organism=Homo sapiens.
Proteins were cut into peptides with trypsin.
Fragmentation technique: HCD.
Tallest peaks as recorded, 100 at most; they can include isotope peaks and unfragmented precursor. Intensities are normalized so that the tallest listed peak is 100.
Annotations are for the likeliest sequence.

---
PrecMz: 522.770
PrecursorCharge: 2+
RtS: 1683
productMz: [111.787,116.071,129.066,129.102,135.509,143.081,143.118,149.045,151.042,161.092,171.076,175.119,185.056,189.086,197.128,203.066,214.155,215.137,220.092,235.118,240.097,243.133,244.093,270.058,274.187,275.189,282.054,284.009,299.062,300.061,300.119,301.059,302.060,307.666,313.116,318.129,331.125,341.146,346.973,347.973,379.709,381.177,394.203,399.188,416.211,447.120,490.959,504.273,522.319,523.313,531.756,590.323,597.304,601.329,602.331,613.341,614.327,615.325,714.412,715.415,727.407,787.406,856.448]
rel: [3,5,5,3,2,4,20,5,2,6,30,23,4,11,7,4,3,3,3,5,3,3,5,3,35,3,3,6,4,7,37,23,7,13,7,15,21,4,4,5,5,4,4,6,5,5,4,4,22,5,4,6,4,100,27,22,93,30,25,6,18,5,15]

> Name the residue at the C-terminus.
Arginine, i.e. R.

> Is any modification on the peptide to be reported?
Yes: deamidation on N2.

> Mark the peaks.
175.119 y1, 274.187 y2, 504.273 y4, 601.329 y5, 714.412 y6, 203.066 b2, 331.125 b3, 185.056 b2-H2O, 313.116 b3-H2O, 275.189 y2 isotope, 602.331 y5 isotope, 715.415 y6 isotope

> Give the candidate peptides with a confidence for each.
SN[Deamidated]QIPTEVR 99%

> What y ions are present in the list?
y1, y2, y4, y5 and y6.